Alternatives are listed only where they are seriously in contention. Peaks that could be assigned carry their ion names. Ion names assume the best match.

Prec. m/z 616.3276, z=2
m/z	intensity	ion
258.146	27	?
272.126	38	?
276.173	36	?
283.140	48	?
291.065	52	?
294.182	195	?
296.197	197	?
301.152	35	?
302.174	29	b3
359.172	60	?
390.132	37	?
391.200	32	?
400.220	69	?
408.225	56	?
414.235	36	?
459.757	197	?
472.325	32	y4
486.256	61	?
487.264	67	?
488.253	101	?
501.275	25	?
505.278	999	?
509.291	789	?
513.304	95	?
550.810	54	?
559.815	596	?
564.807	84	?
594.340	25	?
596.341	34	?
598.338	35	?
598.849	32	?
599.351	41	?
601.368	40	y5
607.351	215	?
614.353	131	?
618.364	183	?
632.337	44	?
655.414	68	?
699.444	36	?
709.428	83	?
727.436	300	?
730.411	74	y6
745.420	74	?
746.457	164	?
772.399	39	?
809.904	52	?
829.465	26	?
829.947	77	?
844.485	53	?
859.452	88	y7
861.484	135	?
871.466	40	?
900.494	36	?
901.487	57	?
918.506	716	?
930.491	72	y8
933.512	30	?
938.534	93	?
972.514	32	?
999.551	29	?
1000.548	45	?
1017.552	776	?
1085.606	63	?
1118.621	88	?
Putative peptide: TLSAEEEALLR
Confidence: 90%
Next best: none found
Mods: none
Calculated mass: 1230.6456 Da
Intensity explained: 4%
Bonds covered: 5 of 10
From protein: histidine kinase (MXAN_0733, Q1DEC4)
Order not fixed by the main ion series: T1-S3, A8-R11
Another precursor seems to contribute: LTVGDKIPNFK, 2+, precursor 616.36. Ions: y2 294.182, y3 408.225, b5 486.256, y4 505.278, b6 614.353, y5 618.364, b7 727.436, y6 746.457, y7 861.484, y8 918.506, b9 938.534, b10 1085.606, y10 1118.621

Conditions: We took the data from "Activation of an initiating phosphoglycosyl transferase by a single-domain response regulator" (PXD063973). The origin of the sample is Myxococcus xanthus DK 1622. Conditions of this sample: strain: DK1622 background; material: cells. Peptides were generated by digestion with trypsin. MS instrument: Orbitrap Exploris 480 | fragmentation: HCD.